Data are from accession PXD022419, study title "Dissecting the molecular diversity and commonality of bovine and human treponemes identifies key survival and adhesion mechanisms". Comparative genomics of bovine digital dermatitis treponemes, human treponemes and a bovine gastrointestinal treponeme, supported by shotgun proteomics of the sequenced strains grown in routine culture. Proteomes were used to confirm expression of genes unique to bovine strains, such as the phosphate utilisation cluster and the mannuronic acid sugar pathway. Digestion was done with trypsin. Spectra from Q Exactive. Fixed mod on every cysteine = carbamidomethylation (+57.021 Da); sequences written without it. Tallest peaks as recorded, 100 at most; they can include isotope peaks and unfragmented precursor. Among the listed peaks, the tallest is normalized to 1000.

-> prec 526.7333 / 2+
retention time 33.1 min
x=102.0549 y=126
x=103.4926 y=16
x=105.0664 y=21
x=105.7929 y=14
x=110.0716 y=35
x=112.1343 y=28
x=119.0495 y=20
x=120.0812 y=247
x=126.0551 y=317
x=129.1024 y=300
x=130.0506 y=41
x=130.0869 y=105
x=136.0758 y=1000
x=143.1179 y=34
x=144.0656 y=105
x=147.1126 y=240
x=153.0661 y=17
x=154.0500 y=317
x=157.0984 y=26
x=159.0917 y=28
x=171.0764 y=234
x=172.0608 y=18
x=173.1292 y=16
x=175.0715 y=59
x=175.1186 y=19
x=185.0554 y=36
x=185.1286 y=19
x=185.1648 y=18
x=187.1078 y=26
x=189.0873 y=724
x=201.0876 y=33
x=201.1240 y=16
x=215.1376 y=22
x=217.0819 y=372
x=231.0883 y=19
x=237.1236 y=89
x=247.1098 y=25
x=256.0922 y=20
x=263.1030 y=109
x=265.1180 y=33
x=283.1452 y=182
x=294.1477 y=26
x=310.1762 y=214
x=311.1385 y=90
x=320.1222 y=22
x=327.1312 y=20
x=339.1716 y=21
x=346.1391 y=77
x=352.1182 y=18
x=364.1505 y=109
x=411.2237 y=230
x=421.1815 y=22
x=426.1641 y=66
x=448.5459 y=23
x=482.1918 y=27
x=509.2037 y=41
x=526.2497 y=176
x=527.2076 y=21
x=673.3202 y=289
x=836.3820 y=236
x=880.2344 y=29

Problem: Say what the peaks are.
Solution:
102.0549  imm. E
120.0812  imm. F
129.1024  y1-H2O
130.0869  y1-NH3
136.0758  imm. Y
147.1126  y1
189.0873  a2
217.0819  b2
237.1236  int TY-CO
247.1098  int TY-H2O
263.1030  int FD
265.1180  int TY
283.1452  int YF-CO
310.1762  y2
311.1385  int YF
346.1391  int FDT-H2O
364.1505  int FDT
411.2237  y3
426.1641  int YFD
509.2037  b4-H2O
673.3202  y5
836.3820  y6

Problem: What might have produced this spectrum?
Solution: SEYFDTYK
Confidence in the match: 99%

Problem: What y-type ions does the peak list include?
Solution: y1, y2, y3, y5 and y6.

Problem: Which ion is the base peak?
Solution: m/z 136.0758 = imm. Y; the immonium ion of tyrosine.

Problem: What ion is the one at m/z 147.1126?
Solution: Ion y1 is the peak at m/z 147.1126: the last residue (K), charge 1+.